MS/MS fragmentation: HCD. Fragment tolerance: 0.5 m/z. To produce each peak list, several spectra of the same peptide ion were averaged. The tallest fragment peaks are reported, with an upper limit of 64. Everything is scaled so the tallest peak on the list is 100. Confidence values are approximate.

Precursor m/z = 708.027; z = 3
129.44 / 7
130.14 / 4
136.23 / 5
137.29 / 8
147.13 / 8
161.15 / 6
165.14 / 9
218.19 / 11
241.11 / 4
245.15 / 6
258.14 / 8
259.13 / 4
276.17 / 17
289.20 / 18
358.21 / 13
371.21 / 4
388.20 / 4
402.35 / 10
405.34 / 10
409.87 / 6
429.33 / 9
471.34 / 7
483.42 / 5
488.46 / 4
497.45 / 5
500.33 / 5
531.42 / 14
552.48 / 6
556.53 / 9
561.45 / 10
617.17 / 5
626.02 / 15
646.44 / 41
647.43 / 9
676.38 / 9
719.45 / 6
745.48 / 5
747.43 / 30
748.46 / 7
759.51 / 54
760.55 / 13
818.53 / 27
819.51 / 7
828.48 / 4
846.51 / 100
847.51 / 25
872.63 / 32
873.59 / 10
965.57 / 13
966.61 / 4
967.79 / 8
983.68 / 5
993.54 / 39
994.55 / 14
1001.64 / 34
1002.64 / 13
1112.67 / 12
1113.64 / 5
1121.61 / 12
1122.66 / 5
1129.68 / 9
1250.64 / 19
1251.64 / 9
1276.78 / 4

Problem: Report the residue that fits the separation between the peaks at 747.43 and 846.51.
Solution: The gap is 99.08, which matches valine (V), residue mass 99.07.

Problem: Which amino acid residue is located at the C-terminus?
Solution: Lysine, symbol K.

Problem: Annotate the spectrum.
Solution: 130.14 y1-NH3, 147.13 y1, 161.15 a2, 218.19 y2, 289.20 y3, 402.35 y4, 405.34 b4, 488.46 b9-H2O++, 497.45 b9++, 531.42 y5, 552.48 b10-H2O++, 556.53 y10-H2O++, 561.45 b10++ or b5, 626.02 b11++, 646.44 y6, 647.43 y6 isotope, 676.38 b6, 719.45 a7, 747.43 b7, 748.46 b7 isotope, 759.51 y7, 760.55 y7 isotope, 818.53 a8, 828.48 b8-H2O, 846.51 b8, 847.51 b8 isotope, 872.63 y8, 873.59 y8 isotope, 967.79 y17++, 983.68 y9-H2O, 993.54 b9, 994.55 b9 isotope, 1001.64 y9, 1002.64 y9 isotope, 1112.67 y10-NH3, 1113.64 y10-NH3 isotope, 1121.61 b10, 1122.66 b10 isotope, 1129.68 y10, 1250.64 b11, 1251.64 b11 isotope, 1276.78 y11

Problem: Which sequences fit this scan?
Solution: TSTDRDAVFQELLDEIAAK
Chance of being right: 99%

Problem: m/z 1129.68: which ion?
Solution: The peak at m/z 1129.68 is assigned to y10, which represents the last 10 residues (QELLDEIAAK), charge 1+.

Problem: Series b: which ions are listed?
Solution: b4, b6, b7, b8, b9, b10 and b11.

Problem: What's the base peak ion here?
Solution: The signal at m/z 846.51 is annotated b8: the first 8 residues (TSTDRDAV), charge 1+.